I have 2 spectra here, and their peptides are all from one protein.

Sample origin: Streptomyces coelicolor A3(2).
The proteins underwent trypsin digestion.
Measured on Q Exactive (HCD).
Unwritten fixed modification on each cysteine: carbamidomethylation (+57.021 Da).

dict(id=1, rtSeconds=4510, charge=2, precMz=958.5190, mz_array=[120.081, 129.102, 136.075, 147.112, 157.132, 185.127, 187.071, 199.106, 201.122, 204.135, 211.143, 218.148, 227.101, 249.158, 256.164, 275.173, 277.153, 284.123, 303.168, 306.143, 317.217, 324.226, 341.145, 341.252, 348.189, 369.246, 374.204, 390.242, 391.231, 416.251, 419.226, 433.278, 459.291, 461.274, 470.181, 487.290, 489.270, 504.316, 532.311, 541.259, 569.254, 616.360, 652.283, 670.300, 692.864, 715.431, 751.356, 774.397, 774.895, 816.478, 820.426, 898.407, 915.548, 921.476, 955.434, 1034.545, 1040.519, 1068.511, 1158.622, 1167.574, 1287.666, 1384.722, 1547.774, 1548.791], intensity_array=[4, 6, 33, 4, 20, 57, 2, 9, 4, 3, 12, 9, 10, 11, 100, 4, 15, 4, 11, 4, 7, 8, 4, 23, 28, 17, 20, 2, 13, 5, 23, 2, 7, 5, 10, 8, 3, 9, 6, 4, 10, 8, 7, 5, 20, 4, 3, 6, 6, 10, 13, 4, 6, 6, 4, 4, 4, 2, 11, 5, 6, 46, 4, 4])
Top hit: LAALYPEGGEVTVEGLVAK, very strong, 99%
Peak annotations: 129.102 y1-H2O, 136.075 imm. Y, 147.112 y1, 157.132 a2, 185.127 b2, 187.071 internal EG, 199.106 internal PE-CO, 201.122 y2-NH3, 218.148 y2, 227.101 internal PE, 249.158 internal LY-CO, 256.164 b3, 277.153 internal LY, 284.123 internal PEG, 317.217 y3, 341.145 internal PEGG, 341.252 a4, 348.189 internal ALY, 369.246 b4, 374.204 internal LYP, 419.226 internal AALY, 470.181 internal PEGGE, 504.316 a5, 532.311 b5, 569.254 internal PEGGEV, 616.360 y6, 692.864 y14++, 715.431 y7, 774.397 y15++, 774.895 y15++ isotope, 816.478 y8, 915.548 y9, 1158.622 y12, 1287.666 y13, 1384.722 y14, 1547.774 y15, 1548.791 y15 isotope

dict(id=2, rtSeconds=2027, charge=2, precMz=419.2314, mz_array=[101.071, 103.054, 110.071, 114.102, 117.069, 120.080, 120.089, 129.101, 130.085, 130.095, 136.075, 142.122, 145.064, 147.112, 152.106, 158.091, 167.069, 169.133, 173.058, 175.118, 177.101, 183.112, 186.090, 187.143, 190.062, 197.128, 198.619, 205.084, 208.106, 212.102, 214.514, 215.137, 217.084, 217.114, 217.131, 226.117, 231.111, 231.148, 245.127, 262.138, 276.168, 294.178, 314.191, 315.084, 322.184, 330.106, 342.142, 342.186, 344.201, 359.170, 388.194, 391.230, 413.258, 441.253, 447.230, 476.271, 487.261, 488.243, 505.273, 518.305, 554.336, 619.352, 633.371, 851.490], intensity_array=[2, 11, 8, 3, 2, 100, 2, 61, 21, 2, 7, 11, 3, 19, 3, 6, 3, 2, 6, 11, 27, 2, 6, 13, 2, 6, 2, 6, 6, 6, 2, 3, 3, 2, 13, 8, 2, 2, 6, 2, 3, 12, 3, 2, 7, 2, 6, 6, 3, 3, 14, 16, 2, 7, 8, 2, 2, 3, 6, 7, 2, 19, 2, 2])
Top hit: GFKNPFK, very strong, 99%
Peak annotations: 120.080 imm. F, 129.101 y1-H2O, 130.085 y1-NH3, 147.112 y1, 177.101 a2, 276.168 y2-H2O, 294.178 y2, 359.170 internal NPF, 391.230 y3, 447.230 b4, 487.261 y4-H2O, 488.243 y4-NH3, 505.273 y4, 633.371 y5

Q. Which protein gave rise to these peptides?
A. Large ribosomal subunit protein uL15 (rplO, P46787).

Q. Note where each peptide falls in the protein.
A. GFKNPFK (69-75), LAALYPEGGEVTVEGLVAK (86-104).

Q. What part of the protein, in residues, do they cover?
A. Covered: 26 of 151 residues = 17%.